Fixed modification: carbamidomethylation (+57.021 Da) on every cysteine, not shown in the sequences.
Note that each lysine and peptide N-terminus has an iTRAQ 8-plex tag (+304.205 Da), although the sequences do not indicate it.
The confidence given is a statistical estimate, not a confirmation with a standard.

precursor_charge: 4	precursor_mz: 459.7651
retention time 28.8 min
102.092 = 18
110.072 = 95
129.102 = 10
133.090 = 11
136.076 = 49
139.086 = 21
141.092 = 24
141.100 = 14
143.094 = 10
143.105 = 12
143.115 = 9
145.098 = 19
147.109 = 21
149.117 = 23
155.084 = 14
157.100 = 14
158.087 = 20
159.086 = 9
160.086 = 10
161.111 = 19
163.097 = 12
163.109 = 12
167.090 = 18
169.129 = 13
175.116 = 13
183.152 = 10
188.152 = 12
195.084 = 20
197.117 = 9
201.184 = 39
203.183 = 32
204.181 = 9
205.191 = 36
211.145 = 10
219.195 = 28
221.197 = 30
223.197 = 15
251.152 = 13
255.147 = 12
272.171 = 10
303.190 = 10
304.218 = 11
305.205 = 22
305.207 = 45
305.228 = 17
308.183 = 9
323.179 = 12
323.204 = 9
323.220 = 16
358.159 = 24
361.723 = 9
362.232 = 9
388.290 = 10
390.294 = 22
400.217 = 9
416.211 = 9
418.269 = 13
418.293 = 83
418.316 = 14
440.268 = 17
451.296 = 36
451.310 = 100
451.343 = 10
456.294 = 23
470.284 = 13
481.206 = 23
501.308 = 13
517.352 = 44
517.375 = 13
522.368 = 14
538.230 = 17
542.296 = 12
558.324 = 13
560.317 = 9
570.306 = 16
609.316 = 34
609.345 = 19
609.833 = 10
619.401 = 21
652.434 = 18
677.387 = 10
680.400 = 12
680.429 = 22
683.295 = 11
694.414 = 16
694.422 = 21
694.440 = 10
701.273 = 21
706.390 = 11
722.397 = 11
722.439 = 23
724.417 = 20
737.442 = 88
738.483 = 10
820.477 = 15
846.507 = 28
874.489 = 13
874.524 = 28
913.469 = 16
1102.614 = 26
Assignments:
- 451.31: y1
- 110.07: immonium H
- 737.44: b4
- 418.29: b1
- 136.08: immonium Y
- 609.32: b8++
- 874.52: b5
- 846.51: a5
- 1102.61: b7
- 390.29: a1
- 680.43: b3
- 619.40: y3
- 652.43: a3
- 570.31: y8-NH3++
- 517.38: b2
Peptide: IVYGHLDDPAK [near certain, 99%]
Formula: C70[13C]14H134N20[15N]2O23; Bonds covered: 8 of 10; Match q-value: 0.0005; Source protein: Aconitate hydratase, mitochondrial (ACO2, A0ABI8ADN6); Protein positions: 76-86; Species: Felis catus; Stretches of unproven order: L6-D7, P9-A10

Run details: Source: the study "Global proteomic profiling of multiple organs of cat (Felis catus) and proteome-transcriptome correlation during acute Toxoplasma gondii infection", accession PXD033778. Sample organism: Felis catus. Enzymatic digestion was performed using trypsin. Instrument | TripleTOF 5600.